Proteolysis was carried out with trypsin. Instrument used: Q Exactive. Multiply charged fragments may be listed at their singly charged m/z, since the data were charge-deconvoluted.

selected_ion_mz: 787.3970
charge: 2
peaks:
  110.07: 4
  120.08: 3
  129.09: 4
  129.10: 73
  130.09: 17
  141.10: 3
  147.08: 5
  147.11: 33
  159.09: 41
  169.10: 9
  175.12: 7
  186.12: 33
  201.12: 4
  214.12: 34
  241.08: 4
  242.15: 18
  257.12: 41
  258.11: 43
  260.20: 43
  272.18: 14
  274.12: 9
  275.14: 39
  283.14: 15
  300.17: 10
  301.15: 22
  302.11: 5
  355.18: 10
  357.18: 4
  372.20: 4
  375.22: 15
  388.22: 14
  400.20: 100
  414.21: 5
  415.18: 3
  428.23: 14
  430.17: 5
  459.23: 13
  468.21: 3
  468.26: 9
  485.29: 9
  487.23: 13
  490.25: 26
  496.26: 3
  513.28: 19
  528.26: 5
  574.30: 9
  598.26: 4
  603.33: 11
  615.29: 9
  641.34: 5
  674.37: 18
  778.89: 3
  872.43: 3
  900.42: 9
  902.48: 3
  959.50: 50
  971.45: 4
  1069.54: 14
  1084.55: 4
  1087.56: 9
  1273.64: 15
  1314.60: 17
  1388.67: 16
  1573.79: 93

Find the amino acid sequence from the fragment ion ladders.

Neutral precursor mass: 1572.779 Da, from m/z 787.3970 at charge 2+.

y series, reading in from the C-terminus, initial value water plus a proton (19.018):
y1 147.11: +128.09 = K
y2 260.20: +113.09 = L/I
y3 375.22: +115.02 = D
y4 490.25: +115.03 = D
y5 603.33: +113.08 = L/I
y6 674.37: +71.04 = A
y8 902.48: +228.11 = a gap consistent with D + L/I, or E + V, or M + P
y9 959.50: +57.02 = G
y10 1087.56: +128.06 = Q
y11 1273.64: +186.08 = W
y12 1388.67: +115.03 = D
Remaining mass between the last y ion and MH+: 185.12 = a gap consistent with G + K

b ladder as read from the N-terminus, with a proton (1.007) as the base:
b2 186.12: +185.11 = a gap consistent with G + K
b3 301.15: +115.03 = D
b4 487.23: +186.08 = W
b5 615.29: +128.06 = Q
b? 900.42: +285.13 = a gap consistent with E + R, or V + W
b? 971.45: +71.03 = A
b? 1084.55: +113.10 = L/I
b? 1314.60: +230.05 = a mass that would fit D + D
(MH+ - H2O) less the final b ion: 241.18 = a gap consistent with K + L/I

These singly charged ions give only part of the sequence: [gap 185.11]DWQG[gap 228.11]ALDDLK. Any L could be I.

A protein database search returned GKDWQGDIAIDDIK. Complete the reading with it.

185.11 Da is GK, whose residues add up to 185.116.
228.11 Da is DI, whose residues add up to 228.111.
Total: 1572.778 Da calculated, 1572.779 Da from the precursor.

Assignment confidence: 99%
Interpreted peaks:
129.10 → y1-H2O
130.09 → y1-NH3
147.11 → y1
159.09 → W immonium
169.10 → b2-NH3
186.12 → b2
260.20 → y2
274.12 → DW-CO internal
283.14 → b3-H2O
301.15 → b3
302.11 → DW internal
357.18 → GDIA internal
375.22 → y3
415.18 → AIDD internal
430.17 → DWQ internal
459.23 → a4
487.23 → b4
490.25 → y4
598.26 → b5-NH3
603.33 → y5
615.29 → b5
674.37 → y6
778.89 → precursor-NH3 2+
872.43 → a8
900.42 → b8
902.48 → y8
959.50 → y9
971.45 → b9
1084.55 → b10
1087.56 → y10
1273.64 → y11
1314.60 → b12
1388.67 → y12
1573.79 → precursor